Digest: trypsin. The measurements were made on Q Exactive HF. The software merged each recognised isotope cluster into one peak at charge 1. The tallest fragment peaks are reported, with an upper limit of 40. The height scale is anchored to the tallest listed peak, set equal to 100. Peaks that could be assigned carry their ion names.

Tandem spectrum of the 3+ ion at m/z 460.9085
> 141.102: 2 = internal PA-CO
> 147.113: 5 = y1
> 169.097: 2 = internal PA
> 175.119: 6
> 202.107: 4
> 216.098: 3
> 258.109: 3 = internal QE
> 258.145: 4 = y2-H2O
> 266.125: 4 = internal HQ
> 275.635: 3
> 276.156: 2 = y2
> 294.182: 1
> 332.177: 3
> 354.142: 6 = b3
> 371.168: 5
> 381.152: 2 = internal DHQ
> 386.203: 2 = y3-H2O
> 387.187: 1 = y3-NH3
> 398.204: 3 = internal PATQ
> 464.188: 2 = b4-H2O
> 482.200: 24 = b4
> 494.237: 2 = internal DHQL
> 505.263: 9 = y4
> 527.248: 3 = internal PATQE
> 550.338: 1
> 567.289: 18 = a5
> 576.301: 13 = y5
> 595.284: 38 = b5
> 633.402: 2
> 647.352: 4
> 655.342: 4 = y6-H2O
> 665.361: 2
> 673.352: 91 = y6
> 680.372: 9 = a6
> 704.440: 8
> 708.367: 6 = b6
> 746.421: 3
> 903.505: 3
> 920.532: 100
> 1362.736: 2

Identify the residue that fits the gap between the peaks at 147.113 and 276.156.
A difference of 129.043 is observed; it matches glutamate (E), residue mass 129.043.

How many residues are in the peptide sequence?
12 residues.

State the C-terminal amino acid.
Lysine, written K.

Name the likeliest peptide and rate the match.
TDHQLLPATQEK
Est. probability: 99%
Lower-ranked matches: none

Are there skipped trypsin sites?
None.

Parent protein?
Threonine--tRNA ligase 2, cytoplasmic (Tars3, Q8BLY2), residues 132 to 143.